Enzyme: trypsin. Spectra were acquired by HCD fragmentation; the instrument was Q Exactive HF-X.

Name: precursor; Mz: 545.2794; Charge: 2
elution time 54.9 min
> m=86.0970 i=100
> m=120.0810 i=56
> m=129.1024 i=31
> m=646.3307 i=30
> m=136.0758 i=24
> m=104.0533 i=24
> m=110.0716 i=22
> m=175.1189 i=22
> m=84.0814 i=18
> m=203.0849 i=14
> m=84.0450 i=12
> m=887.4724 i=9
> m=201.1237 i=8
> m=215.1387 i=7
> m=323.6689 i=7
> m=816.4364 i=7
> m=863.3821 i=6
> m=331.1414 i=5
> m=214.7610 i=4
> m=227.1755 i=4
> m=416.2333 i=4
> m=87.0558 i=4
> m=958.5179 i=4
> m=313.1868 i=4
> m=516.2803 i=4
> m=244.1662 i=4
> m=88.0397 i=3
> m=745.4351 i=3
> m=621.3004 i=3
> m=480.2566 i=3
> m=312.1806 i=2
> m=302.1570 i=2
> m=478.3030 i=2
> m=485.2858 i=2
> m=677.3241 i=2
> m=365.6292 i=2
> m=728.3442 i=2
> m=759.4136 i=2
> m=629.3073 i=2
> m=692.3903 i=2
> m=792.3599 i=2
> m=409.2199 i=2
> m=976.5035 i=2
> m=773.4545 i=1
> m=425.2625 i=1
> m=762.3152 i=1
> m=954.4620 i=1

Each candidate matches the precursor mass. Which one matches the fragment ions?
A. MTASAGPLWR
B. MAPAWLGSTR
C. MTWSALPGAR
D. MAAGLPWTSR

Select D (MAAGLPWTSR).

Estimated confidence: 99%
Identified fragments:
L/I immonium	86.0970
M immonium	104.0533
y1	175.1189
b2	203.0849
int. AAGL	313.1868
y5 2+	323.6689
b4	331.1414
y5-NH3	629.3073
y5	646.3307
y6	759.4136
y7	816.4364
y8	887.4724
y9	958.5179